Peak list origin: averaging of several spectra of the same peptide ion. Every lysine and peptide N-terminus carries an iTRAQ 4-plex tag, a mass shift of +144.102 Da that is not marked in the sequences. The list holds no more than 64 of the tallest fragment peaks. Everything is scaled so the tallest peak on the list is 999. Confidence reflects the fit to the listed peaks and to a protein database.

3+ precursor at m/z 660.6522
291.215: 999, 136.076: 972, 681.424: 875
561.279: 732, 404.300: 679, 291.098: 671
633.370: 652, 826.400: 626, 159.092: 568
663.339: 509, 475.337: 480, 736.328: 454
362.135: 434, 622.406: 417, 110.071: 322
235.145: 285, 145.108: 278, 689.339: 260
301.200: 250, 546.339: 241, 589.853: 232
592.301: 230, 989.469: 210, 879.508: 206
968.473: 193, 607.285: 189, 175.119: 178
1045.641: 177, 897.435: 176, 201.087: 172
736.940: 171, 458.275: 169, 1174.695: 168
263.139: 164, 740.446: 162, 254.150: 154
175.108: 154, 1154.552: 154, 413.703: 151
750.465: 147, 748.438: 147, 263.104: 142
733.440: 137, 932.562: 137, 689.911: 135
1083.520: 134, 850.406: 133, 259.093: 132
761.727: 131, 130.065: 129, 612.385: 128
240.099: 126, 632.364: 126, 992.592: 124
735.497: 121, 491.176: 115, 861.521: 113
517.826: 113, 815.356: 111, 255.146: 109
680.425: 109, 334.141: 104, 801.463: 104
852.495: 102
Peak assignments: 110.07 -> imm H | 136.08 -> imm Y | 145.11 -> cleaved tag | 159.09 -> imm W | 175.12 -> y1 | 413.70 -> y6++ | 561.28 -> y4 | 592.30 -> b3 | 663.34 -> b4 | 689.34 -> y5 | 826.40 -> b5 | 897.44 -> y7 | 968.47 -> y8 | 1083.52 -> b7 | 1154.55 -> b8
Possible identities:
1. WNFAYWAAHQPW[Oxidation]SR	very high
Mods: oxidation on W12
Explained intensity: 32%

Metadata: Taxon: Plasmodium falciparum. Fragmentation mode: HCD.